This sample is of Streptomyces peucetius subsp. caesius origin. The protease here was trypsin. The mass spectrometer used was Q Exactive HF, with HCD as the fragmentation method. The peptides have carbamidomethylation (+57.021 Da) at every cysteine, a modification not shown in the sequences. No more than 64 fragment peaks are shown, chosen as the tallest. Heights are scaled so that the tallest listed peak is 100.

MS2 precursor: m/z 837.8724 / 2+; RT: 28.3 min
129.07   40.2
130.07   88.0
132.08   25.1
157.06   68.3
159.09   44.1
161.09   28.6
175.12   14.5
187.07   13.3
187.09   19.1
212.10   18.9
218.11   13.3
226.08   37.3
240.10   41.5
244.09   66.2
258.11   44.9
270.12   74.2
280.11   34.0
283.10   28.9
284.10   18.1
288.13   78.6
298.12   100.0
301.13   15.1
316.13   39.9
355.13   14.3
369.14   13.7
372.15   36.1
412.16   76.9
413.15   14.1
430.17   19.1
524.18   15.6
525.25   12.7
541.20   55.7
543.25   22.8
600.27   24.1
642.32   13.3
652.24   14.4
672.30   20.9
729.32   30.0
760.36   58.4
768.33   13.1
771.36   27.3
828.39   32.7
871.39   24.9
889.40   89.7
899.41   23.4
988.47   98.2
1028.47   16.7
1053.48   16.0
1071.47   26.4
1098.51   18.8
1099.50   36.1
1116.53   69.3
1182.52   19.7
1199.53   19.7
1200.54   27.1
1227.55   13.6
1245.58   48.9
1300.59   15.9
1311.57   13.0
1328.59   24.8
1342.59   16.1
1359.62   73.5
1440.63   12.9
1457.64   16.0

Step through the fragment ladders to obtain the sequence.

Precursor m/z 837.8724 at 2+ works out to 1673.730 Da neutral mass.

From a start of water plus a proton (19.018), the y ions read from the C-terminal end:
y2 161.09: +142.07 = possibly A + A
y3 218.11: +57.02 = G
y 760.36: +542.25 = residues not identified by this step
y 889.40: +129.04 = E
y 988.47: +99.07 = V
y 1116.53: +128.06 = Q
y 1245.58: +129.05 = E
y 1359.62: +114.04 = N
Intact peptide (MH+) less the final y ion: 315.12 = a gap that fits E + W (order open)

b ladder, starting at 1.007 for a proton, read from the N-terminus:
b2 316.13: +315.12 = a gap that fits E + W (order open)
b3 430.17: +114.04 = N
b 1200.54: +770.37 = residues not identified by this step
b 1328.59: +128.05 = Q
b 1457.64: +129.05 = E
Between the last b ion and the whole peptide (MH+ - H2O): 199.09 = a gap that fits A + Q (order open)

From b 1200.54, y 760.36 and the neutral mass: 285.16 = a gap that fits E + R, or V + W (order open)

These singly charged ions give only part of the sequence: [gap 315.12]NEQVE[gap 285.16]QEG[gap 142.07].

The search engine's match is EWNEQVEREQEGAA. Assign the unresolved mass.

EW weighs 315.122, for the gap of 315.12.
RE weighs 285.144, for the gap of 285.16.
AA weighs 142.074, for the gap of 142.07.
The peptide's calculated mass is 1673.728 Da.

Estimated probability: 0.99
Ions assigned: 161.09 -> y2 +AA, 218.11 -> y3 +G, 760.36 -> y7, 889.40 -> y8 +E, 988.47 -> y9 +V, 1116.53 -> y10 +Q, 1245.58 -> y11 +E, 1359.62 -> y12 +N, 316.13 -> b2 +EW, 430.17 -> b3 +N, 1200.54 -> b9, 1328.59 -> b10 +Q, 1457.64 -> b11 +E, 729.32 -> b11²⁺, 871.39 -> y8-H2O, 1098.51 -> y10-H2O, 1099.50 -> y10-NH3, 1227.55 -> y11-H2O, 1342.59 -> y12-NH3, 298.12 -> b2-H2O, 412.16 -> b3-H2O, 413.15 -> b3-NH3, 541.20 -> b4-H2O, 768.33 -> b6-H2O, 1053.48 -> b8-H2O, 1182.52 -> b9-H2O, 1311.57 -> b10-NH3, 288.13 -> a2, 1300.59 -> a10, 129.07 -> GA internal, 187.07 -> EG internal, 226.08 -> NE-H2O internal, 240.10 -> EQ-H2O internal, 244.09 -> NE internal, 258.11 -> EQ internal, 301.13 -> WN internal, 372.15 -> NEQ internal, 159.09 -> imm W